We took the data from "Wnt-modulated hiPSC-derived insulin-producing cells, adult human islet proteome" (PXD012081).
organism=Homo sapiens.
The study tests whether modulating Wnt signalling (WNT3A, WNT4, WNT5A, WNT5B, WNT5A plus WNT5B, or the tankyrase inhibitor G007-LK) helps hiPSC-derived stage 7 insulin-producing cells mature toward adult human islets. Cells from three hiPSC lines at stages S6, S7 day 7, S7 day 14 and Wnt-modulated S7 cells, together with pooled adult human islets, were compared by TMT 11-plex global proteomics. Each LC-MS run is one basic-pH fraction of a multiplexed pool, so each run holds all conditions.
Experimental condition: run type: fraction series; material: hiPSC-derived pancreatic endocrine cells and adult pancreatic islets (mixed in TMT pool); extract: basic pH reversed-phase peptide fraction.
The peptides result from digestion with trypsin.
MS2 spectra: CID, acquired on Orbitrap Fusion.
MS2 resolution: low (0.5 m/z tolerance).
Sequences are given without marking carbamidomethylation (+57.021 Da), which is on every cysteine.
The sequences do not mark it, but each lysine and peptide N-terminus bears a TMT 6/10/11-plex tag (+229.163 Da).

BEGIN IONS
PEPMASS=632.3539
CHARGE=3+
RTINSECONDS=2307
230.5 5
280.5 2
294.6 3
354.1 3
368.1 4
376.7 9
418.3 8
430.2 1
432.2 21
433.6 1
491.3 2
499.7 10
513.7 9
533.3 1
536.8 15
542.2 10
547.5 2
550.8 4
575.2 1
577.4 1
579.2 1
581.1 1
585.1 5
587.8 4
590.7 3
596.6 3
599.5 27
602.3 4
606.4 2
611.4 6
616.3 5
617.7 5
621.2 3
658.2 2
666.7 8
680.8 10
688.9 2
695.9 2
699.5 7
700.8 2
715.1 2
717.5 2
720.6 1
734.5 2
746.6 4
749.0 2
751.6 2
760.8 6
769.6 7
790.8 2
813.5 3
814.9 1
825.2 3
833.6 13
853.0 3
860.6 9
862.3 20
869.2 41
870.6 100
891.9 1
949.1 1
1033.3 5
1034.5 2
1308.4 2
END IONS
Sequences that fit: {"KFQYGNYCK": "secure"}
Organism: Homo sapiens; Observed mass: 1894.040 Da; Residues whose order the peaks leave open: none
Assignments: 294.6 b(1)++ | 368.1 b(2)++ | 432.2 b(3)++ | 513.7 b(4)++ | 542.2 b(5)++ | 680.8 b(7)++ | 699.5 y(3) | 760.8 b(8)++ | 813.5 y(4) | 870.6 y(5)